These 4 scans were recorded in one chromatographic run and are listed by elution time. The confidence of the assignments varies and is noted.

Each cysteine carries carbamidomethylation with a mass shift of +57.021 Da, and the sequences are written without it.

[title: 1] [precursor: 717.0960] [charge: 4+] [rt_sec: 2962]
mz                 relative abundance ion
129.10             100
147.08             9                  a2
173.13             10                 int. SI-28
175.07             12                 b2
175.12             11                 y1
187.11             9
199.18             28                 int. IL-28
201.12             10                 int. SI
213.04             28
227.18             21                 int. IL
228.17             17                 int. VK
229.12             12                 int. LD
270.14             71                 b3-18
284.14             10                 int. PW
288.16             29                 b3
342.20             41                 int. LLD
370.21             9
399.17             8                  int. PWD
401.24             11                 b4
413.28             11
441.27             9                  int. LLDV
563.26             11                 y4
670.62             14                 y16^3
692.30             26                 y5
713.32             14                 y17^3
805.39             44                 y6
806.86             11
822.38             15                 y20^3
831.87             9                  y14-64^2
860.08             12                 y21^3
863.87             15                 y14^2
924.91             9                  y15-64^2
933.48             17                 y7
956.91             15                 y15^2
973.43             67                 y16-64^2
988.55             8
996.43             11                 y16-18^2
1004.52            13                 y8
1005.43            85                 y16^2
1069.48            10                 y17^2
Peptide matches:
#1 SSILLDVKPWDDETDM(+15.99)AKLEECVR [0.65]
#2 SSILLDVKPWDDETDMSKLEECVR [0.05]

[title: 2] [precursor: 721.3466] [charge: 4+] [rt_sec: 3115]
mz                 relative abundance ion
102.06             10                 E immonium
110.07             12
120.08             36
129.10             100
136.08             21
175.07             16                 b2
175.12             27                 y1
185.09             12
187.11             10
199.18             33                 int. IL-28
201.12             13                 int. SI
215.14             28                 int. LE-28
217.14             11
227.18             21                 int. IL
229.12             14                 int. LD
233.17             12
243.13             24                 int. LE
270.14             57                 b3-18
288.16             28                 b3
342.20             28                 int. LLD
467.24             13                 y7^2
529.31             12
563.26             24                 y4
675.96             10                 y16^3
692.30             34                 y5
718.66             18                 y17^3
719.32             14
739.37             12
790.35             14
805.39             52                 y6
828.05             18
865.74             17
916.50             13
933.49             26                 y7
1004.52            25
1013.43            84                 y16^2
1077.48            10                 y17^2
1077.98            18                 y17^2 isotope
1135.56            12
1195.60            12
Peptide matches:
#1 SSILLDVKPWDDETDM(+15.99)SKLEECVR selected as M+1 [0.70]
#2 SSILLDVKPW(+15.99)DDETDMSKLEECVR selected as M+1 [0.20]
Too few site-determining ions to place the modification firmly.

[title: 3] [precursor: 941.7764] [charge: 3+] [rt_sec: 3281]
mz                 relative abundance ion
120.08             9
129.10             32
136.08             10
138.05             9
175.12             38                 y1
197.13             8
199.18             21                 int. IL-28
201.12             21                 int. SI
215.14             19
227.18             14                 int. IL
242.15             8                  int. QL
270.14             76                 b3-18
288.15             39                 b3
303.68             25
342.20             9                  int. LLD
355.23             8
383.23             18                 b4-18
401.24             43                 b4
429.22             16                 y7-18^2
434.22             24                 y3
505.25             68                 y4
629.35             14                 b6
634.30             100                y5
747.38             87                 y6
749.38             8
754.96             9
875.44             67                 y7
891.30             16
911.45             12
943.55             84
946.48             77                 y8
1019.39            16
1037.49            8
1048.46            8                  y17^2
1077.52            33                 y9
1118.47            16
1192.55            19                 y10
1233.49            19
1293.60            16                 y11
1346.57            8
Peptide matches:
#1 SSILLDVKPW(+31.99)DDETDMAQLEACVR [0.75]

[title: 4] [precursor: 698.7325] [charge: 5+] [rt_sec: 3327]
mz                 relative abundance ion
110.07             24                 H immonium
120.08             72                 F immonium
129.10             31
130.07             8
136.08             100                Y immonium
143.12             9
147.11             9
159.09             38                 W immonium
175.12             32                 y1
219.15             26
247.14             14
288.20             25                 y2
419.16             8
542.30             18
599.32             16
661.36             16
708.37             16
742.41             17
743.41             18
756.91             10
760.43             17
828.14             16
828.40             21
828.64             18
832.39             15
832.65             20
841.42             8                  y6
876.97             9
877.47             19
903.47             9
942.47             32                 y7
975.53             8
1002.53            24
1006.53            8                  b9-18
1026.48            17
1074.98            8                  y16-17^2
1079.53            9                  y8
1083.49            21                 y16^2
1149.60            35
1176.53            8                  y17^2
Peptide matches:
#1 YPIEHGIITNWDDMEKIW(+31.99)HHTFYNELR [0.25]
#2 YPIEHGIITNWDDM(+31.99)EKIWHHTFYNELR [0.10]
Too few site-determining ions to place the modification firmly.

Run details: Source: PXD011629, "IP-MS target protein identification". Recorded for this sample: material: SDS-PAGE gel band of immunoprecipitate; treatment: immunoprecipitation with monoclonal antibody; extract: antibody pull-down, in-gel digest. Proteins were subjected to digestion with trypsin. The peptide ions were fragmented by HCD.